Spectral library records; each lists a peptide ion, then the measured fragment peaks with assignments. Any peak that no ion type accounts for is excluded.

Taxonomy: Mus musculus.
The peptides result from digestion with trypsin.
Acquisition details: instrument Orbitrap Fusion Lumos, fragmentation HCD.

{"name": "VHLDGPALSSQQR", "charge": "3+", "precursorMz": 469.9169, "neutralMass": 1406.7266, "mz": [158.0924,175.1189,209.1397,237.1345,286.1510,303.1776,350.2188,366.1773,414.2093,423.1983,431.2361,465.2459,494.2725,518.2681,522.2671,587.2900,605.2999,662.3618,690.3568,718.3835], "h": [8,25,7,56,17,13,20,7,8,7,17,12,7,40,57,8,100,12,24,20], "assignment": ["y1-17","y1","a2","b2","y2-17","y2","b3","internal-HLD","y3-17","internal-HLDG","y3","b4","a5","y4","b5","y5-18","y5","a7","b7","y6"]}
Assignment confidence: very high